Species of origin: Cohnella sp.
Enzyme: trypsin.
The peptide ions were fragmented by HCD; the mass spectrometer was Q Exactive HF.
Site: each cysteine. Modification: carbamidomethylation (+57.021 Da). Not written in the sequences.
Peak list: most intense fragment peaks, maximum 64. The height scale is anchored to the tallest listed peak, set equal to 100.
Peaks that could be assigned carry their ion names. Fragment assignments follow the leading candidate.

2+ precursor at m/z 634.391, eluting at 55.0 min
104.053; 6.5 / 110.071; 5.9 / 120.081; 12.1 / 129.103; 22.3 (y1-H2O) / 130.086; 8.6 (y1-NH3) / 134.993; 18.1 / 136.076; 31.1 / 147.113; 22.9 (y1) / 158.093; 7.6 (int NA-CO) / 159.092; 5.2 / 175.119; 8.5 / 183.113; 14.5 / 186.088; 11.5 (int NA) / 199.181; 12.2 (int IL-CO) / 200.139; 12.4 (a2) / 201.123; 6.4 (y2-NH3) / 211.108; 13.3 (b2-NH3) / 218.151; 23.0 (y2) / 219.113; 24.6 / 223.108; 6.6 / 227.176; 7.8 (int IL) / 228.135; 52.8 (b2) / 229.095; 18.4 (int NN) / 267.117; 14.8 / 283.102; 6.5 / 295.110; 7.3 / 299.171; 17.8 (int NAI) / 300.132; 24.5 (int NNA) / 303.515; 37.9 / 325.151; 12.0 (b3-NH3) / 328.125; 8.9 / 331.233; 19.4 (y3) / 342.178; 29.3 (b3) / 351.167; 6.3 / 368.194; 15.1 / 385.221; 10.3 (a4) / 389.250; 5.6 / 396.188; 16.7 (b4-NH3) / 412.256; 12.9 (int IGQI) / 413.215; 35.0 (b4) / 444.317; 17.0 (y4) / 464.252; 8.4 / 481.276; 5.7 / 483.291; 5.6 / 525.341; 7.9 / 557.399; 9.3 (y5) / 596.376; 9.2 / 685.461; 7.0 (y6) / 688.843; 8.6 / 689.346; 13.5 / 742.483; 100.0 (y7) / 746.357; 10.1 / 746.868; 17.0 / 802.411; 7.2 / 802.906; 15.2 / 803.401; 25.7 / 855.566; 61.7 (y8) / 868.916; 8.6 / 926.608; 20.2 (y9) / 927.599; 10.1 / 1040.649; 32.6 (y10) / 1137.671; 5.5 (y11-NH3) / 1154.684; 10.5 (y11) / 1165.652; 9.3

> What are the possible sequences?
- INNAIGQILLAK (confidence 99%)

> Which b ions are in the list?
b2, b3 and b4.

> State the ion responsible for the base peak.
The peak at m/z 742.483 is assigned to y7, which represents the last 7 residues (GQILLAK), charge 1+.

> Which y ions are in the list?
y1, y2, y3, y4, y5, y6, y7, y8, y9, y10 and y11.